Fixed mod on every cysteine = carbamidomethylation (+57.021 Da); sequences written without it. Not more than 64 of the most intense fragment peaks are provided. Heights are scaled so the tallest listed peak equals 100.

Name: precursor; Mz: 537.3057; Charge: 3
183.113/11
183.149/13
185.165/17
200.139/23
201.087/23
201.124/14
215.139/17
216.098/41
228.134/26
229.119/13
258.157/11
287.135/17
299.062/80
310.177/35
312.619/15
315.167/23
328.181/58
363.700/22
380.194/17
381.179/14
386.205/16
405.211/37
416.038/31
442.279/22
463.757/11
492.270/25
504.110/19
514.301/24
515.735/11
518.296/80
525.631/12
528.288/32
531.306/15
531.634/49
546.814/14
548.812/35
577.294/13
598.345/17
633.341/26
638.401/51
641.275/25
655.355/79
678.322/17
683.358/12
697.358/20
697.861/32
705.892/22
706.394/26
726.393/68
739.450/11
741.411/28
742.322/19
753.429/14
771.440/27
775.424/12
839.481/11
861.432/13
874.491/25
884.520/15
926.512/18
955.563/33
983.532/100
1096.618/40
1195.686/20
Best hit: KASQVIGSLAHLTER
Conf.: very strong, 99%
Theoretical neutral mass: 1608.8948 Da | Share of listed intensity explained: 63% | Bonds covered: 11 of 14 | Source protein: Ribosomal protein L19 (CTHT_0047080, G0S9T3) | Location: 1615-1629 | Order not fixed by the main ion series: S3-Q4, T13-R15
Fragment matches: 983.53 y9; 518.30 y4; 655.36 y5; 726.39 y6; 328.18 y5^2+; 531.63 p-NH3^3+; 216.10 internal SQ; 1096.62 y10; 405.21 y3; 548.81 y10^2+; 955.56 b10; 741.41 y14^2+; 771.44 b8; 228.13 internal QV; 706.39 y13^2+ isotope; 492.27 y9^2+; 514.30 b5; 200.14 b2; 315.17 internal SQV; 363.70 y6^2+; 705.89 y13^2+; 1195.69 y11; 926.51 y8; 598.35 y11^2+; 215.14 internal LT; 287.14 y2-NH3; 386.21 internal ASQV; 884.52 b9; 531.31 p-H2O^3+; 546.81 b11^2+; 753.43 b8-H2O; 201.12 internal SL; 183.11 b2-NH3; 463.76 y8^2+; 839.48 y7

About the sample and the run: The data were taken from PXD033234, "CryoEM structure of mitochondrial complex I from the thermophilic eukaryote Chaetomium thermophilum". Species: Thermochaetoides thermophila. Experimental condition: material: purified mitochondrial complex I. Proteolysis: trypsin. Precursors were fragmented using HCD; instrument: Orbitrap Fusion Lumos.